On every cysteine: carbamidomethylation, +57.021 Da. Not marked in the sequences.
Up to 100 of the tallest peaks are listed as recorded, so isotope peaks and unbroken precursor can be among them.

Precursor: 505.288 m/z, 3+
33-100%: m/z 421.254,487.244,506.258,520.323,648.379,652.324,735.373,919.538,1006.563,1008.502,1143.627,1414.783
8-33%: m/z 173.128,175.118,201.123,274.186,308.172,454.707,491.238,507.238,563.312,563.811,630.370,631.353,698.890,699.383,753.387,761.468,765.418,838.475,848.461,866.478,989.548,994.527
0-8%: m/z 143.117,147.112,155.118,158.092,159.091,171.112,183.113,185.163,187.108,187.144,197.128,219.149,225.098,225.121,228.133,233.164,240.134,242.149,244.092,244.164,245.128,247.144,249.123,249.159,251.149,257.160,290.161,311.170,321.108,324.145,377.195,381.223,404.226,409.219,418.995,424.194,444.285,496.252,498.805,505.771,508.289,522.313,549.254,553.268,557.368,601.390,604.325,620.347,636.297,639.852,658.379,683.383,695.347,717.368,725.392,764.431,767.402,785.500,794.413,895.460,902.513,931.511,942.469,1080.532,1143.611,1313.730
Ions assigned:
ion	m/z
y1 +R	175.118
y2 +V	274.186
y3 +F	421.254
y4 +V	520.323
y5 +Q	648.379
y6 +L	761.468
y8 +GT	919.538
y9 +S	1006.563
y10 +H	1143.627
y12 +GL	1313.730
y13 +T	1414.783
b2 +VT	201.123
b5 +GLH	508.289
b8 +SGT	753.387
b8 2+	377.195
b9 +L	866.478
b10 +Q	994.527
y1-NH3	158.092
y2-NH3	257.160
y3-NH3	404.226
y5-NH3	631.353
y8-NH3	902.513
y9-NH3	989.548
y10-H2O 2+	563.312
y11-NH3 2+	620.347
y13-H2O 2+	698.890
y13-NH3 2+	699.383
b2-H2O	183.113
b3-H2O	240.134
b8-H2O	735.373
b9-H2O	848.461
a2	173.128
a8	725.392
a9	838.475
internal-GL-CO	143.117
internal-GL	171.112
internal-VF-CO	219.149
internal-HS	225.098
internal-QV	228.133
internal-LQ	242.149
internal-VF	247.144
internal-LH	251.149
internal-GLH	308.172
internal-TGLH	409.219
y10-H2O 2+ isotope	563.811
Proposed peptide: VTGLHSGTLQVFVR
Match probability: 99%
Elemental formula: C68H112N20O19
Calculated monoisotopic mass: 1512.8413 Da
Matched intensity: 64%
Bond coverage: 11 of 13
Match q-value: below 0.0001
Protein match: Nephronectin (NPNT, Q6UXI9)
Order taken from the database: G3-L4, G7-T8

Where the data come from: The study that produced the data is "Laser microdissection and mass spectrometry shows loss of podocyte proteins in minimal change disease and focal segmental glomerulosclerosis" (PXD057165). Organism of origin: Homo sapiens. Sample conditions: material: kidney glomeruli (laser-microdissected, FFPE biopsy); clinical group: membranous nephropathy. For digestion, trypsin was used. Acquisition instrument: Q Exactive.